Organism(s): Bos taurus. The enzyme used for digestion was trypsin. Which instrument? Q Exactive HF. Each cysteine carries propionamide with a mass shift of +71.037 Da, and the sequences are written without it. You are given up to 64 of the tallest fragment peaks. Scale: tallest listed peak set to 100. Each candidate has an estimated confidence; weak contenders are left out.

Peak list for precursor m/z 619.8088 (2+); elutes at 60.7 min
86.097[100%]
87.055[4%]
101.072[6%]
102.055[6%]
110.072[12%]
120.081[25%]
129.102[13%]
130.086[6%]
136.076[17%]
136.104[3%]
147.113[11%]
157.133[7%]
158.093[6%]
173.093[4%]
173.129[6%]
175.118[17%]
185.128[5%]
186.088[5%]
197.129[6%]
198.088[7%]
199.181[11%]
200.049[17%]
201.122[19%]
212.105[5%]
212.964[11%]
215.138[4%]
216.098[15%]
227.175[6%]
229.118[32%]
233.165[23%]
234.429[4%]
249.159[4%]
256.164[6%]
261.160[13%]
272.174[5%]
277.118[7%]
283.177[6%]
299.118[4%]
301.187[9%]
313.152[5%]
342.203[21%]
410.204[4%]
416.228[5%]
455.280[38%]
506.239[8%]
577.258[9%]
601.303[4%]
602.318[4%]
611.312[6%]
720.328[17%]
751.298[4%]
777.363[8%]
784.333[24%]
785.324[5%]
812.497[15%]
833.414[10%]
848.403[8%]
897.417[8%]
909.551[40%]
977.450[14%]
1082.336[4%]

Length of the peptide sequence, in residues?
A total of 10 residues.

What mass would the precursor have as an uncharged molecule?
In daltons, 1237.603, from (m/z − 1.00728) × 2.

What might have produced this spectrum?
DLLIYDSM[Oxidation]PR
P(correct): 99%

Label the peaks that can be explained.
- 86.097: L/I immonium
- 136.076: Y immonium
- 158.093: y1-NH3
- 175.118: y1
- 199.181: internal-LL-CO
- 201.122: a2
- 227.175: internal-LL
- 229.118: b2
- 272.174: y2
- 342.203: b3
- 455.280: b4
- 506.239: y4
- 720.328: y6-CH4SO
- 784.333: y6
- 833.414: y7-CH4SO
- 897.417: y7

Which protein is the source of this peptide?
Syntrophin beta 1 (SNTB1, F1MDV3), residues 334 to 343.

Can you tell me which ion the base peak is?
That's L/I immonium at m/z 86.097, in other words the immonium ion of leucine or isoleucine.